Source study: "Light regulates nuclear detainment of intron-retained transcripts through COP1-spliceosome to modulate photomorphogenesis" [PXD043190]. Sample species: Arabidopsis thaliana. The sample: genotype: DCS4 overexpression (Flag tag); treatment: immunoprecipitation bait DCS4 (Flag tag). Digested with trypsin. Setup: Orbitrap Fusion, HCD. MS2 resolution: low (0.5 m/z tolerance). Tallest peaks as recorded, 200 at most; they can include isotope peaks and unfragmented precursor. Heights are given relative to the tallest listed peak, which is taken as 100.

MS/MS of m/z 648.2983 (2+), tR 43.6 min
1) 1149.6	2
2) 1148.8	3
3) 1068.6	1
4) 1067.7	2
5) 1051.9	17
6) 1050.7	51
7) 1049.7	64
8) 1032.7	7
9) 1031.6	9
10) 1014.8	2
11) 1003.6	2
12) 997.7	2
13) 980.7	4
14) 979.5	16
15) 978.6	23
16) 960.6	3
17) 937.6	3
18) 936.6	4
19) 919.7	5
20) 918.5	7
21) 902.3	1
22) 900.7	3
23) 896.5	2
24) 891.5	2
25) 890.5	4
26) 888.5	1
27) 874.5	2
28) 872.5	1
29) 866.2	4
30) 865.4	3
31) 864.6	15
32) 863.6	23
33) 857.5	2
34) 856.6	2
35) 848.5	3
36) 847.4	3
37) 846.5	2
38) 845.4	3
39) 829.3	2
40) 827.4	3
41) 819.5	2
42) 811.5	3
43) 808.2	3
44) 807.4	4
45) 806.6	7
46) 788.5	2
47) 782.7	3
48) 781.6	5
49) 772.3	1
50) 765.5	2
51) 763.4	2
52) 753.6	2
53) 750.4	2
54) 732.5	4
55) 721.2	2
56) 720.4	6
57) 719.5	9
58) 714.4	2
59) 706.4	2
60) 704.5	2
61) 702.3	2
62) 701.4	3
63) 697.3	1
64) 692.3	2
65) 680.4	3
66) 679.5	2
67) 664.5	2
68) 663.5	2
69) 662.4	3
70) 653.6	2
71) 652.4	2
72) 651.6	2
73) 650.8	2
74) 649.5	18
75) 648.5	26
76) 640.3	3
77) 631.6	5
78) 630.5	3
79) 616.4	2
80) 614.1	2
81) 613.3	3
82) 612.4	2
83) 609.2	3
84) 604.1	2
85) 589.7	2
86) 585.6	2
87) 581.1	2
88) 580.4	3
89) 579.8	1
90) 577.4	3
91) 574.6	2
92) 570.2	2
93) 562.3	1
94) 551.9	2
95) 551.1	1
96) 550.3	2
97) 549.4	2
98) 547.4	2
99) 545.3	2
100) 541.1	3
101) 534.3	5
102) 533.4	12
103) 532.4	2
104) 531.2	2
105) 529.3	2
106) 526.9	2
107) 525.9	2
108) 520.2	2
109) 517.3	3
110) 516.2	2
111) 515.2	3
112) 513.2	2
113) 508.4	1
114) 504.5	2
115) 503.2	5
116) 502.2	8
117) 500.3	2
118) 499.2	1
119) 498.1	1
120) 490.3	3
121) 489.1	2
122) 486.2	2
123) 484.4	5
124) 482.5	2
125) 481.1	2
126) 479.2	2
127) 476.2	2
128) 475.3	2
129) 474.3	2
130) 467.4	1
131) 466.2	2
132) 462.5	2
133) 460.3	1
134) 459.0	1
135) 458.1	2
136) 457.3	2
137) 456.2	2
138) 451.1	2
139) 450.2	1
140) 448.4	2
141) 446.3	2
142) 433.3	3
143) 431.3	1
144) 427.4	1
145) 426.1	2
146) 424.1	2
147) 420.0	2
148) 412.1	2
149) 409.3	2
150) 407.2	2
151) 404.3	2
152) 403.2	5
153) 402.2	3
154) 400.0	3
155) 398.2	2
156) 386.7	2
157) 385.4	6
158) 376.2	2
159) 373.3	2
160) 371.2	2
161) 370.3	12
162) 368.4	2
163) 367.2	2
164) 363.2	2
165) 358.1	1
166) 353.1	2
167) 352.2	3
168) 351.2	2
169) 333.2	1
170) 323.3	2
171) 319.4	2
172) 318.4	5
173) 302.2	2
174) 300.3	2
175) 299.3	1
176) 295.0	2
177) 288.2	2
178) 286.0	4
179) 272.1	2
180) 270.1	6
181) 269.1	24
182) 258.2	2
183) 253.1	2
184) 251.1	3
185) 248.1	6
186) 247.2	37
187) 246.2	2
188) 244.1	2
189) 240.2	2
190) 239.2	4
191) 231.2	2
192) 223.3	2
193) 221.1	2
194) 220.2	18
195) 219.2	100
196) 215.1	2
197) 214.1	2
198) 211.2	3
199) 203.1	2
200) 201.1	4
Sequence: FVADGSGEYTHL (confident)
Mods: none | Elemental formula: C58H82N14O20 | Calculated mass: 1294.5830 Da | Precursor error: -0.7 ppm | Peptide ends: one end was not made by the enzyme | Residues whose order the peaks leave open: F1-V2, H11-L12
Assigned peaks:
269.1	y2
370.3	y3
533.4	y4
662.4	y5
719.5	y6
806.6	y7
863.6	y8
978.6	y9
1049.7	y10
247.2	b2
318.4	b3
433.3	b4
490.3	b5
577.4	b6
763.4	b8
701.4	y6-H2O
960.6	y9-H2O
1031.6	y10-H2O
616.4	b7-H2O
219.2	a2
371.2	y3 M+1
534.3	y4 M+1
807.4	y7 M+1
864.6	y8 M+1
979.5	y9 M+1
1032.7	y10-H2O M+1
1050.7	y10 M+1